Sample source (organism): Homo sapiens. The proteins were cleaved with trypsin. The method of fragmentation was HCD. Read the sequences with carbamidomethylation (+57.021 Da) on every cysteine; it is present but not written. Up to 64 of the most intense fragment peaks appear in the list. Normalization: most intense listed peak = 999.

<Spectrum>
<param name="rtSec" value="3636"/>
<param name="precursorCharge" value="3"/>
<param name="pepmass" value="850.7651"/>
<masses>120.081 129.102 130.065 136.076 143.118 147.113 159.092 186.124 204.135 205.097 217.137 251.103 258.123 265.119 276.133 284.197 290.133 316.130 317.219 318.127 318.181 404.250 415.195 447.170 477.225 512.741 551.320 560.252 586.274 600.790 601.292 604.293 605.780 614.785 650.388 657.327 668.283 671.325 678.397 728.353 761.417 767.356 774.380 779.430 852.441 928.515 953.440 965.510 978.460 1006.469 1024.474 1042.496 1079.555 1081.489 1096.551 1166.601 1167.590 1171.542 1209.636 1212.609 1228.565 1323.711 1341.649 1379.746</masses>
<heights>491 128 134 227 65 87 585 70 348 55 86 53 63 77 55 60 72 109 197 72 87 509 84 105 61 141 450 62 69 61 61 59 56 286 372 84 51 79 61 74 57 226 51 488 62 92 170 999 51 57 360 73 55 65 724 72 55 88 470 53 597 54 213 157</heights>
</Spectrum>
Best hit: YSSKSDVWAFGILMWEVFSLGK
ID confidence: 99%
PTMs: none
Error: +2.7 ppm
Bond coverage: 17 of 21
Protein's organism: Homo sapiens
Neutral mass: 2549.273 Da
Order not fixed by the main ion series: Y1-S2, S3-D6
Assigned peaks:
120.081,Imm-F
129.102,y1-H2O
136.076,Imm-Y
147.113,y1
159.092,Imm-W
186.124,y2-H2O
204.135,y2
205.097,internal FG
251.103,b2
258.123,internal WA
276.133,internal AFG
284.197,internal GIL
290.133,internal MW-CO
316.130,internal WE
317.219,y3
318.127,internal MW
318.181,internal FGI
404.250,y4
415.195,internal WEV
447.170,internal MWE
477.225,b8++
512.741,b9++
551.320,y5
560.252,internal LMWE
586.274,b10++
605.780,b11-H2O++
614.785,b11++
650.388,y6
668.283,b6
671.325,b12++
761.417,y7-H2O
767.356,b7
779.430,y7
953.440,b8
965.510,y8
1006.469,b9-H2O
1024.474,b9
1096.551,y9
1171.542,b10
1209.636,y10
1228.565,b11
1341.649,b12
1379.746,y12